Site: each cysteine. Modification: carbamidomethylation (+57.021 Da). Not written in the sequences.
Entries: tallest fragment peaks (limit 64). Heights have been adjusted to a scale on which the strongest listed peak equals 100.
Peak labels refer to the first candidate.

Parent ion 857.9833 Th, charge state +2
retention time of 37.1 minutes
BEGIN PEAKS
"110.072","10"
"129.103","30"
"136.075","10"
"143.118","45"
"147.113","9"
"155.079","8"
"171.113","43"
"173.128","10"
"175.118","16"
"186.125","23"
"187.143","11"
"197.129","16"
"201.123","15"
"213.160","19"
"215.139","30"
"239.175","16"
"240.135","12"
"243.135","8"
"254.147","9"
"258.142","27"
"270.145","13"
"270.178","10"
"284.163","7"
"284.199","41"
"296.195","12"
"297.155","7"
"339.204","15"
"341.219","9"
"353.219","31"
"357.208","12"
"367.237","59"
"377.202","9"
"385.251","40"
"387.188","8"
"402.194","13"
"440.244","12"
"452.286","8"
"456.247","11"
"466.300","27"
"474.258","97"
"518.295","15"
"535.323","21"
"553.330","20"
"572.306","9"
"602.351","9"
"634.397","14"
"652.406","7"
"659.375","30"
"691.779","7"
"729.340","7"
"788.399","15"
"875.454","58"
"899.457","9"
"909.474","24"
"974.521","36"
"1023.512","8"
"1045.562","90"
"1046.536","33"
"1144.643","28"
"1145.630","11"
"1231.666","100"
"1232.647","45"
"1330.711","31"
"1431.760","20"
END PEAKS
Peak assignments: 1231.67: y12, 474.26: y4, 1045.56: y10, 367.24: b4-H2O, 875.45: y8, 143.12: a2, 171.11: b2, 284.20: b3, 385.25: b4, 974.52: y9, 1330.71: y13, 129.10: y1-H2O, 215.14: internal LT, 659.38: y6, 1144.64: y11, 466.30: b5-H2O, 258.14: y2-H2O, 186.13: internal GK, 1431.76: y14, 553.33: b6-H2O, 197.13: internal LT-H2O, 201.12: internal TV, 187.14: internal LT-CO, 456.25: y4-H2O, 173.13: internal TV-CO, 147.11: y1, 602.35: y5, 377.20: y3, 387.19: internal AVSE, 652.41: b7-H2O
Rank 1: GILTVSVAVSEGKPTEK - secure, 99%
Elemental formula: C75H131N19O26
Mass error: +0.5 ppm
Matched intensity: 67%
Bonds covered: 13 of 16
Species: Mycobacterium tuberculosis
Order not fixed by the main ion series: G1-I2, S10-E11, T15-E16

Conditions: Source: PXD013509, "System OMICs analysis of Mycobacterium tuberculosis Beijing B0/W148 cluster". The sample comes from Mycobacterium tuberculosis. Sample conditions: material: cells; medium: Middlebrook 7H9 with OADC; extract: whole-cell lysate, in-gel trypsin digest. Digested with trypsin. The spectra were recorded on Q Exactive.